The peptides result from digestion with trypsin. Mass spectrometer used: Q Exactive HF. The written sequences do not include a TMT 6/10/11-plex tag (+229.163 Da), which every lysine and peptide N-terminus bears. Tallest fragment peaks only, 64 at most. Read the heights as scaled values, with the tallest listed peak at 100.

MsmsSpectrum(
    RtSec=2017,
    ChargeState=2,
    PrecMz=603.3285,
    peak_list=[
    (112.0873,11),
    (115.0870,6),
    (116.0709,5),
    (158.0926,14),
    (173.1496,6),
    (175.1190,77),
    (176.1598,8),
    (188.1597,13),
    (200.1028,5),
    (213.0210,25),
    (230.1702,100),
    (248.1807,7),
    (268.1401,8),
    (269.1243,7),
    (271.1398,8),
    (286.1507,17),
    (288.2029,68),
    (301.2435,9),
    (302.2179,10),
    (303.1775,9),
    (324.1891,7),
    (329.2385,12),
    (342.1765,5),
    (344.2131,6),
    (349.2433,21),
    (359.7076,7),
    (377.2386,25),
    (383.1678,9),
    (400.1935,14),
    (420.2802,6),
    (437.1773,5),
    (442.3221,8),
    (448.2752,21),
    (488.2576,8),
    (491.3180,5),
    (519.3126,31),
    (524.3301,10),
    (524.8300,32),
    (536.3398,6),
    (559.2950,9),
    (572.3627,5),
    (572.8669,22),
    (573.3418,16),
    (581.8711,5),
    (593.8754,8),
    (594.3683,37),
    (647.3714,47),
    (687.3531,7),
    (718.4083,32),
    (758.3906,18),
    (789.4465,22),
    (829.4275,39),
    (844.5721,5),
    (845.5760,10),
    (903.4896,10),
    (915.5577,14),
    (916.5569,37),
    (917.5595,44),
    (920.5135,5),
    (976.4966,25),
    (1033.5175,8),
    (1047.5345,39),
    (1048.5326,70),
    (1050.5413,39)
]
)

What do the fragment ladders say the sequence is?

The precursor ion (m/z 603.3285, charge 2+) has a neutral mass of 1204.642 Da.

Take water plus a proton (19.018) as the start and read the y series from the C-terminus:
y1 175.1190: +156.1012 = R
y2 303.1775: +128.0585 = Q
y4 488.2576: +185.0801 = tentatively A + N, or G + Q, order unknown
y5 559.2950: +71.0374 = A
y6 687.3531: +128.0581 = Q
y7 758.3906: +71.0375 = A
y8 829.4275: +71.0369 = A
From the final y ion to the full peptide (MH+): 376.22 = F with the terminal +229.16

b series, read from the N-terminus, beginning at a proton (1.007):
b1 377.2386: +376.2313 = F with the terminal +229.16
b2 448.2752: +71.0366 = A
b3 519.3126: +71.0374 = A
b4 647.3714: +128.0588 = Q
b5 718.4083: +71.0369 = A
b6 789.4465: +71.0382 = A
b7 903.4896: +114.0431 = N
End of the b ladder to MH+ - H2O: 284.15 = tentatively Q + R, order unknown

Answer: the peptide is FAAQAANQR, with calculated mass 1204.652 Da.

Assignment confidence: 99%
Fragment matches:
  112.0873 imm R-17
  158.0926 y1-17
  175.1190 y1
  230.1702 intact tag
  271.1398 internal AAQ
  286.1507 y2-17
  303.1775 y2
  342.1765 internal AAQA
  349.2433 a1
  377.2386 b1
  400.1935 y3-17
  420.2802 a2
  448.2752 b2
  488.2576 y4
  491.3180 a3
  519.3126 b3
  559.2950 y5
  647.3714 b4
  687.3531 y6
  718.4083 b5
  758.3906 y7
  789.4465 b6
  829.4275 y8
  903.4896 b7